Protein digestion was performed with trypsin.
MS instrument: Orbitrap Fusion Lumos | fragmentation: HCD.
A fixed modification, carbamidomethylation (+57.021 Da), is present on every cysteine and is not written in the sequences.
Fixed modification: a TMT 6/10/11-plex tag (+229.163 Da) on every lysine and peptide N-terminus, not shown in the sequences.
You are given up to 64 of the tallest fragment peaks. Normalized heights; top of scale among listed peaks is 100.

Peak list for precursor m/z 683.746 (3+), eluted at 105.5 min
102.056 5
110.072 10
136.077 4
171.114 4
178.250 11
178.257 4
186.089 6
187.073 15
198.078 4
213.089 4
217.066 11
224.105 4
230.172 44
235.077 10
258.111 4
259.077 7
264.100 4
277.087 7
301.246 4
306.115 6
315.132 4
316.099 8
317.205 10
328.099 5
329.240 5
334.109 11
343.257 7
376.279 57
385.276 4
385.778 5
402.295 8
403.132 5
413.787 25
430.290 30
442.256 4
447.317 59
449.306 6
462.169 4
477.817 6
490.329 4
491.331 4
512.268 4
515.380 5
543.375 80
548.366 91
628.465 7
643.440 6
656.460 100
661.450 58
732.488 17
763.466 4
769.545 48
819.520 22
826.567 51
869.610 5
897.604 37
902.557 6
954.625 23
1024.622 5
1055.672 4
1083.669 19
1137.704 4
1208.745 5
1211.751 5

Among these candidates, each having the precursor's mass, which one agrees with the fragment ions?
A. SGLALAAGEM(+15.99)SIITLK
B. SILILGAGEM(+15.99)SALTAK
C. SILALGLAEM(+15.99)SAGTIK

Answer: B
Match counts for b and y ions: 2 for A, 15 for B and 5 for C.

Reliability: 99%
Peak identities: 102.056 -> immonium E; 171.114 -> internal LG; 186.089 -> internal GAG; 187.073 -> internal GE; 217.066 -> internal M(+15.99)S-18; 230.172 -> tag ion; 235.077 -> internal M(+15.99)S; 258.111 -> internal AGE; 259.077 -> internal EM(+15.99)-18; 277.087 -> internal EM(+15.99); 306.115 -> internal M(+15.99)SA; 315.132 -> internal GAGE; 316.099 -> internal GEM(+15.99)-18; 317.205 -> b(1); 334.109 -> internal GEM(+15.99); 376.279 -> y(1); 402.295 -> a(2); 430.290 -> b(2); 447.317 -> y(2); 515.380 -> a(3); 543.375 -> b(3); 548.366 -> y(3); 628.465 -> a(4); 643.440 -> y(4)-18; 656.460 -> b(4); 661.450 -> y(4); 732.488 -> y(5); 769.545 -> b(5); 819.520 -> y(6); 826.567 -> b(6); 869.610 -> a(7); 897.604 -> b(7); 902.557 -> y(7)-64; 954.625 -> b(8); 1055.672 -> a(9); 1083.669 -> b(9)